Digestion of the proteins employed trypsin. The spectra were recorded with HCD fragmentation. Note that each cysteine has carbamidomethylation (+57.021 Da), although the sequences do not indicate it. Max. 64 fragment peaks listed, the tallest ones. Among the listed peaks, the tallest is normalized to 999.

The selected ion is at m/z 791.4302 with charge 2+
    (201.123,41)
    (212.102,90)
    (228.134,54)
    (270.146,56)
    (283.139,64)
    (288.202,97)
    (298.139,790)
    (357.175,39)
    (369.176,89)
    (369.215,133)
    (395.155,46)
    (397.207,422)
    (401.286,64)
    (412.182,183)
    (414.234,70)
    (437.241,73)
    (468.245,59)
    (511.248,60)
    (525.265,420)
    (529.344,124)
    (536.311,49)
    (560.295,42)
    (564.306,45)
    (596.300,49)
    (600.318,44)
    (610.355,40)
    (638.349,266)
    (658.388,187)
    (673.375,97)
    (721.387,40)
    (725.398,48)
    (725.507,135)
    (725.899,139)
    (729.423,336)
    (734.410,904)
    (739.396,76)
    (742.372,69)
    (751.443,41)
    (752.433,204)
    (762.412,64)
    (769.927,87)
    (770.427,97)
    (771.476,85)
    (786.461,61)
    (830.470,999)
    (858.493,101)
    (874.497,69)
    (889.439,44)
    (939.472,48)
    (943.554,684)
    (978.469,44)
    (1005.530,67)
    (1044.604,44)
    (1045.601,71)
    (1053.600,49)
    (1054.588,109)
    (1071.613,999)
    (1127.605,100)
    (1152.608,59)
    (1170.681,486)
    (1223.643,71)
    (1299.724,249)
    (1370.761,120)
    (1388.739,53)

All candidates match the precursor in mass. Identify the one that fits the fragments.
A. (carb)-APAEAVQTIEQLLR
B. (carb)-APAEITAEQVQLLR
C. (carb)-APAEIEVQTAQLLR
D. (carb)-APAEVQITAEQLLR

D ((carb)-APAEVQITAEQLLR). Matched b and y ions by option: 12 for A, 11 for B, 11 for C and 17 for D.

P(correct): 0.99
Peak identities: y2 +LR = 288.202, y3 +L = 401.286, y4 +Q = 529.344, y5 +E = 658.388, y6 +A = 729.423, y7 +T = 830.470, y8 +I = 943.554, y9 +Q = 1071.613, y9(2+) = 536.311, y10 +V = 1170.681, y11 +E = 1299.724, y12 +A = 1370.761, y13(2+) +P = 734.410, b2 +(carb)-AP = 212.102, b3 +A = 283.139, b4 +E = 412.182, b5 +V = 511.248, y9-H2O = 1053.600, y9-NH3 = 1054.588, y13-H2O(2+) = 725.398, y13-NH3(2+) = 725.899, int VQ = 228.134, int PAE = 298.139, int EVQ = 357.175, int PAEV = 397.207, int QITA = 414.234, int PAEVQ = 525.265, int PAEVQI = 638.349